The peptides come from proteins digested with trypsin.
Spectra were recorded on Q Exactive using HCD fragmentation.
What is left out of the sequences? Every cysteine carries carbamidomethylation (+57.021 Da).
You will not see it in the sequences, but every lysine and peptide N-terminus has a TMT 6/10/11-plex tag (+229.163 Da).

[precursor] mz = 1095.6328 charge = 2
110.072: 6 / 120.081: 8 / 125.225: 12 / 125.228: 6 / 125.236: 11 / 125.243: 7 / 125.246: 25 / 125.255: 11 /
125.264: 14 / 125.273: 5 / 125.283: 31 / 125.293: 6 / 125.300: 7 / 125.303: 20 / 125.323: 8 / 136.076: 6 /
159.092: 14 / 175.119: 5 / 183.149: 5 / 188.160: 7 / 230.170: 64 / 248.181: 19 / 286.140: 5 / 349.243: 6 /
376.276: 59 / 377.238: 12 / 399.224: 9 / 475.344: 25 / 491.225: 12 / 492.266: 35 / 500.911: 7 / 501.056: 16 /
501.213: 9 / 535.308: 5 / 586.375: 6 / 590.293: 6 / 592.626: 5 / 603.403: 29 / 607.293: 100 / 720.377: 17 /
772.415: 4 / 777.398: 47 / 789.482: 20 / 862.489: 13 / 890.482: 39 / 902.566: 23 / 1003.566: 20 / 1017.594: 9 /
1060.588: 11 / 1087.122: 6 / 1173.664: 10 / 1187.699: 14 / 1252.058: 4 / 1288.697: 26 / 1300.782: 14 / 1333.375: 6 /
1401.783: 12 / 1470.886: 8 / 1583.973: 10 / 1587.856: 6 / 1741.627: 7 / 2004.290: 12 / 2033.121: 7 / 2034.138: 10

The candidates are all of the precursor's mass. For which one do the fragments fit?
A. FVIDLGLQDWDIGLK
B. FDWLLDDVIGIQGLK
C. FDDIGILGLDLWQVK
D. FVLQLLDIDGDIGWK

C, FDDIGILGLDLWQVK. The b and y ion matches total 2 for A, 4 for B, 22 for C and 2 for D.

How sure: 0.99
Matched peaks: 607.293 -> b3; 230.170 -> cleaved tag; 376.276 -> y1; 777.398 -> b5; 890.482 -> b6; 492.266 -> b2; 603.403 -> y3; 1288.697 -> b10; 475.344 -> y2; 902.566 -> y5; 1003.566 -> b7; 789.482 -> y4; 720.377 -> b4; 1187.699 -> y8; 1300.782 -> y9; 159.092 -> imm W; 862.489 -> a6; 1401.783 -> b11; 377.238 -> b1; 1060.588 -> b8; 1173.664 -> b9; 1583.973 -> y12; 1017.594 -> y6; 399.224 -> int DIGI; 1470.886 -> y11; 120.081 -> imm F; 349.243 -> a1; 586.375 -> y3-NH3; 1087.122 -> precursor-NH3++; 1587.856 -> b12; 286.140 -> int DIG